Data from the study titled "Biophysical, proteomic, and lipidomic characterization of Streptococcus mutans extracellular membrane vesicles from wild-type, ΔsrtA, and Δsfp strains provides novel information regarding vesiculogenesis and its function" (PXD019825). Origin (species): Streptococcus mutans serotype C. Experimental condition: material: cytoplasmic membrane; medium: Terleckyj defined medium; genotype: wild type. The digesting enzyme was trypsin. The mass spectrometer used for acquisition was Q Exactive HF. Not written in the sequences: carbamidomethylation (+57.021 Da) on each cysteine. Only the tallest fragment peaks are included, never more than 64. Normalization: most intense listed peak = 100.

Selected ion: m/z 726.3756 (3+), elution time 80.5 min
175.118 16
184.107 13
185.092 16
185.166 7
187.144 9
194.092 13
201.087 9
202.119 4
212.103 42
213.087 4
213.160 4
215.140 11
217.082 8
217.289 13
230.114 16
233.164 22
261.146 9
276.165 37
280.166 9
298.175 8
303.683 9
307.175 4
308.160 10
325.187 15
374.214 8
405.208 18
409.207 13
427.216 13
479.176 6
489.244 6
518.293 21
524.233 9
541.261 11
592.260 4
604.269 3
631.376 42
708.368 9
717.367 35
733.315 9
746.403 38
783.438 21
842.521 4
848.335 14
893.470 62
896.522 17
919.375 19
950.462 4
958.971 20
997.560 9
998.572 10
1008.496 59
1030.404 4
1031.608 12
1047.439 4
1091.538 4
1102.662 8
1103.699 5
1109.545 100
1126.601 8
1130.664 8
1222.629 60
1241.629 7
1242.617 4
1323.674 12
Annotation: 233.164 (a2); 958.971 (y17(2+)); 919.375 (y8); 175.118 (y1); 848.335 (y7); 1031.608 (b9); 733.315 (y6); 1130.664 (b10); 374.214 (y3); 489.244 (y4); 1047.439 (y9); 950.462 (y17-17(2+)); 1030.404 (y9-17); 604.269 (y5)
Matches:
* FIAIRLPYGVQADEDDAQR (prob. 0.90)
Chemical formula: C96H149N27O31; Error: +6.3 ppm; Cleavages seen: 10 of 18; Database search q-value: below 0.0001; Source protein: NH(3)-dependent NAD(+) synthetase (nadE, Q8CWY4); Position in protein: 78-96; Protein's organism: Streptococcus mutans; Observed mass: 2176.105 Da; Order not fixed by the main ion series: F1-I2, A3-G9, A17-Q18